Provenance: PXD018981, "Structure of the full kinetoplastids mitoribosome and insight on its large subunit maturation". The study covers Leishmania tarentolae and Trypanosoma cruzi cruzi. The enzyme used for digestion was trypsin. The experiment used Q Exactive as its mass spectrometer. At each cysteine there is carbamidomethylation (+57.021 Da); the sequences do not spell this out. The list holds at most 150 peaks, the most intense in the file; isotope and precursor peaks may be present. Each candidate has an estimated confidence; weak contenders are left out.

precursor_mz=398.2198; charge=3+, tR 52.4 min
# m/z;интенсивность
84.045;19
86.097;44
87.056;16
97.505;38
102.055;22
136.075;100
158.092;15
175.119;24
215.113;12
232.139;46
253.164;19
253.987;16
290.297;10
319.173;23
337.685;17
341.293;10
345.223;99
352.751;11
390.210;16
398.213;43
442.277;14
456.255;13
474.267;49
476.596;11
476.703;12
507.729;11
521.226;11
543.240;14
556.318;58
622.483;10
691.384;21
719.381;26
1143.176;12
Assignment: LRATNYEIGR
Reliability: firm, 99%
PTMs: none
Error: +1.3 ppm
Explained intensity: 69%
Bond coverage: 6 of 9
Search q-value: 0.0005
Fragment ions: immonium E-18 = 84.045 | immonium L/I = 86.097 | immonium N = 87.056 | immonium E = 102.055 | immonium Y = 136.075 | y1-17 = 158.092 | y1 = 175.119 | y2-17 = 215.113 | y2 = 232.139 | b2-17 = 253.164 | y3 = 345.223 | b4 = 442.277 | y4-18 = 456.255 | y4 = 474.267 | b5 = 556.318 | a6 = 691.384 | b6 = 719.381